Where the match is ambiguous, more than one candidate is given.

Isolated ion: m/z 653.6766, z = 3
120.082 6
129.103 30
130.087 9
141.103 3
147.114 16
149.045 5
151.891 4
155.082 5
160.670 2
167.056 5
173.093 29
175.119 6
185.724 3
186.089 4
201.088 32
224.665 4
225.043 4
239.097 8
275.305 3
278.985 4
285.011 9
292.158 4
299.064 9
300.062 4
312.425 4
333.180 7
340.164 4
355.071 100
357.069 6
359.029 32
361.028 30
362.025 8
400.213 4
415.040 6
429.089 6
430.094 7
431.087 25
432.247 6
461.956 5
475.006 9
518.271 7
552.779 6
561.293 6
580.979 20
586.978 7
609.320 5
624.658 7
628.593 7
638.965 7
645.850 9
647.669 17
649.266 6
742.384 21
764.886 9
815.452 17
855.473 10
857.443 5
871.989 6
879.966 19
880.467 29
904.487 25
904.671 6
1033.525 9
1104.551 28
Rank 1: AEEGKNILAESQKEVGEK
ID confidence: firm
Close rivals: none found
Molecular formula: C82H139N23O32; Theoretical neutral mass: 1957.9956 Da; Mass error: +6.3 ppm; Share of listed intensity explained: 43%; Cleavages seen: 10 of 17; Protein match: Myosin light chain kinase 2, skeletal/cardiac muscle (MYLK2, Q9H1R3); Location: 193-210; Species: Homo sapiens
Interpreted peaks:
ion	m/z
b2	201.088
y1-H2O	129.103
a2	173.093
y16++ 13C	880.467
y10	1104.551
y8	904.487
b7	742.384
y16++	879.966
y15++	815.452
precursor-H2O+++	647.669
y1	147.114
b8	855.473
y1-NH3	130.087
y9	1033.525
y3	333.180
y5	561.293
y10++	552.779
y4	432.247
y11++	609.320
y7-H2O++	400.213

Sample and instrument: The sample was obtained from Homo sapiens. Protease for the digest: trypsin. Tandem mass spectra were obtained by HCD.